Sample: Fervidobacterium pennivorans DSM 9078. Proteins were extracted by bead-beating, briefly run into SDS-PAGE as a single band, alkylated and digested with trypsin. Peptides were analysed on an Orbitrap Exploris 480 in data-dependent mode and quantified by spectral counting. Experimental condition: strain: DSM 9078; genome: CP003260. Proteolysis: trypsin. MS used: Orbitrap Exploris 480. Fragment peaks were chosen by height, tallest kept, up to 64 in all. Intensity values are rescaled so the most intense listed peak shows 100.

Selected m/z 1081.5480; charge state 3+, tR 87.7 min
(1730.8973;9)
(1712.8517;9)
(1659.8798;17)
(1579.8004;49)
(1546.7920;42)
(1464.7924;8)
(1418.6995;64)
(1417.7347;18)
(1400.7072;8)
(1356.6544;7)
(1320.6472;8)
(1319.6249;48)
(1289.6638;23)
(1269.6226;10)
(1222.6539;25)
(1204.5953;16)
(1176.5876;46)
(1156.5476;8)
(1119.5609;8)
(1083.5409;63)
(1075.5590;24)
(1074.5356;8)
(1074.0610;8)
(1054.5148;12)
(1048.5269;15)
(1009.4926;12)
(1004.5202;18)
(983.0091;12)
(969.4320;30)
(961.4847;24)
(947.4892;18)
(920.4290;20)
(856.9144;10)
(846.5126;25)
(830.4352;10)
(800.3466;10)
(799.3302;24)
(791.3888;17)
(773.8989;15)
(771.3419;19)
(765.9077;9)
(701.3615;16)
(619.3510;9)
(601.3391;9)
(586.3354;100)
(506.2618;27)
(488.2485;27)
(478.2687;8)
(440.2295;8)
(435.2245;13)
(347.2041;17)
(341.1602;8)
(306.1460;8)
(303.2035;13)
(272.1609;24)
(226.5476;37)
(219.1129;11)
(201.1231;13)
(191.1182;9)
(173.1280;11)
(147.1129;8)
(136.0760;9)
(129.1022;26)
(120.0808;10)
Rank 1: AFAEEGGHPIFLSIQDIQLGAKESIEDTAR
Match probability: 99%
Modifications: none
Monoisotopic mass: 3241.6255 Da
Error: -1.0 ppm
Explained intensity: 31%
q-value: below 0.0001
Order not shown by the fragments: A1-F2, A3-H8, P9-F11, I14-D16, S24-D27, T28-R30
Identified fragments:
(1730.8973;9) <?>
(1712.8517;9) <?>
(1659.8798;17) <?>
(1579.8004;49) <b15-H2O>
(1546.7920;42) <?>
(1464.7924;8) <?>
(1418.6995;64) <?>
(1417.7347;18) <y13>
(1400.7072;8) <y13-NH3>
(1356.6544;7) <b13>
(1320.6472;8) <?>
(1319.6249;48) <?>
(1289.6638;23) <y12>
(1269.6226;10) <b12>
(1222.6539;25) <y22++>
(1204.5953;16) <?>
(1176.5876;46) <y11>
(1156.5476;8) <b11>
(1119.5609;8) <y10>
(1083.5409;63) <?>
(1075.5590;24) <precursor-H2O+++>
(1074.5356;8) <?>
(1074.0610;8) <?>
(1054.5148;12) <?>
(1048.5269;15) <y9>
(1009.4926;12) <?>
(1004.5202;18) <?>
(983.0091;12) <?>
(969.4320;30) <?>
(961.4847;24) <?>
(947.4892;18) <?>
(920.4290;20) <y8>
(856.9144;10) <b16++>
(846.5126;25) <?>
(830.4352;10) <?>
(800.3466;10) <?>
(799.3302;24) <b8>
(791.3888;17) <y7>
(773.8989;15) <?>
(771.3419;19) <a8>
(765.9077;9) <y14++>
(701.3615;16) <?>
(619.3510;9) <?>
(601.3391;9) <?>
(586.3354;100) <?>
(506.2618;27) <?>
(488.2485;27) <?>
(478.2687;8) <?>
(440.2295;8) <?>
(435.2245;13) <?>
(347.2041;17) <y3>
(341.1602;8) <?>
(306.1460;8) <?>
(303.2035;13) <?>
(272.1609;24) <?>
(226.5476;37) <?>
(219.1129;11) <b2>
(201.1231;13) <?>
(191.1182;9) <a2>
(173.1280;11) <?>
(147.1129;8) <?>
(136.0760;9) <?>
(129.1022;26) <?>
(120.0808;10) <Imm-F>